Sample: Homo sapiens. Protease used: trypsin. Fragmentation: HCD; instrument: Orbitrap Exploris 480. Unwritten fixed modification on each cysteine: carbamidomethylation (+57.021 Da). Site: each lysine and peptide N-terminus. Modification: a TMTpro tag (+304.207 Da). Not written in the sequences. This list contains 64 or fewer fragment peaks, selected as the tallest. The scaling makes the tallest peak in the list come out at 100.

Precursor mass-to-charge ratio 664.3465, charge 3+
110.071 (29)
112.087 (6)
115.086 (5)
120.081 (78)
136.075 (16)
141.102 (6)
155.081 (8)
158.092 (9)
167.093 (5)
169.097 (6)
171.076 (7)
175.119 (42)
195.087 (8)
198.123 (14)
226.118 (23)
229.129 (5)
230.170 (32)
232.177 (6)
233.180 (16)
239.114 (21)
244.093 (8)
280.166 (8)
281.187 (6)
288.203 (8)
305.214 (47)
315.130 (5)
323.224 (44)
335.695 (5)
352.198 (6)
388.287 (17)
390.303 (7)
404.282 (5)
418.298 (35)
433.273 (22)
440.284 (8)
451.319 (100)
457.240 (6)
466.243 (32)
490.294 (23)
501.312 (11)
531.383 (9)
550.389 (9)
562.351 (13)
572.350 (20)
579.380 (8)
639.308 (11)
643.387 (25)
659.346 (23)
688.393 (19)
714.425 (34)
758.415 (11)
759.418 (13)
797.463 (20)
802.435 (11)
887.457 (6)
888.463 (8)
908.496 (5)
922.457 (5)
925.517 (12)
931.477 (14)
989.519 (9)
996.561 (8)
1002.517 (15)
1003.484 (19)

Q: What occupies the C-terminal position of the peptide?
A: R = arginine.

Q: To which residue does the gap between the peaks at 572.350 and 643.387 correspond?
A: The residue matching the gap of 71.037 is alanine (A), residue mass 71.037.

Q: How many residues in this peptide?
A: It contains 17 residues.

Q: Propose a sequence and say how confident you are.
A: QGPTNEAQM(ox)AAAAALAR - 0.99

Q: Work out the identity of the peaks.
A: 112.087 [R-NH3 immonium], 158.092 [y_1-NH3], 175.119 [y_1], 229.129 [y_2-NH3], 305.214 [whole tag], 315.130 [NEA internal], 433.273 [b_1], 490.294 [b_2], 501.312 [y_5], 572.350 [y_6], 643.387 [y_7], 688.393 [b_4], 714.425 [y_8], 797.463 [y_9-CH4SO], 802.435 [b_5], 925.517 [y_10-CH4SO], 931.477 [b_6], 989.519 [y_10], 996.561 [y_11-CH4SO], 1002.517 [b_7]

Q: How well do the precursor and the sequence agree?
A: The m/z calculates to 664.3482, so the error is -2.5 ppm.